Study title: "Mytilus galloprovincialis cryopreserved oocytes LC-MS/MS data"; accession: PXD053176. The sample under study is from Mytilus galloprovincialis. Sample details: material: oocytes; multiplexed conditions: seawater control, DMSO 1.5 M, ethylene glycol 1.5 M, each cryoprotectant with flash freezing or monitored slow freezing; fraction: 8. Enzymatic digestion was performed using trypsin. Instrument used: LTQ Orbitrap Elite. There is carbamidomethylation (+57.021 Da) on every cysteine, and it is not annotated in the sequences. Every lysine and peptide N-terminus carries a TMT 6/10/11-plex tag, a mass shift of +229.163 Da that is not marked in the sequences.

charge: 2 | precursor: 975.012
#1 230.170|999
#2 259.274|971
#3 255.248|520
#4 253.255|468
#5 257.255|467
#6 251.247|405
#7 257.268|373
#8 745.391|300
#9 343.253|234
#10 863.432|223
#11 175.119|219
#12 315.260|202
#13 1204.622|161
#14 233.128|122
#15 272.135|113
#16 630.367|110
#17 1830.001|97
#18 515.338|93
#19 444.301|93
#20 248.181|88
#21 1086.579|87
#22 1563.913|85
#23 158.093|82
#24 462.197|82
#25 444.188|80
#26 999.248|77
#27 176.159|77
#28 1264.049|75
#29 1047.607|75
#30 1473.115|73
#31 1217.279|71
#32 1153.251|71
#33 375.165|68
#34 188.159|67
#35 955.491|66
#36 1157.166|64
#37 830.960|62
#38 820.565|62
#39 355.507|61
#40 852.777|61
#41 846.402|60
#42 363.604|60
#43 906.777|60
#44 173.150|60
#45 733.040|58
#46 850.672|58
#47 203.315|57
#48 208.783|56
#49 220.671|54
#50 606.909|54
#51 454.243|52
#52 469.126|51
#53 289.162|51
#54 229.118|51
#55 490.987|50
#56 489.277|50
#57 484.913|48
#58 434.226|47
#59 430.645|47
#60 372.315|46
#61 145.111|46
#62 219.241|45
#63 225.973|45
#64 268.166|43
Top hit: LTADDLDLPYNSLNR
Match confidence: very high, 99%
Explained intensity: 37%
From protein: Uncharacterized protein (MGAL_10B050746, A0A8B6G4M7)
Position in protein: 120-134
Protein's organism: Mytilus galloprovincialis
Measured neutral mass: 1948.009 Da
Order taken from the database: L6-L8, P9-N11, S12-L13
Marked peaks:
  175.119 y1
  289.162 y2
  489.277 y4
  863.432 y7
  1204.622 y10
  343.253 b1
  444.301 b2
  515.338 b3
  630.367 b4
  745.391 b5
  1086.579 b8
  158.093 y1-NH3
  272.135 y2-NH3
  846.402 y7-NH3
  955.491 b7-H2O
  315.260 a1
  375.165 internal PYN
  462.197 internal PYNS
  230.170 intact tag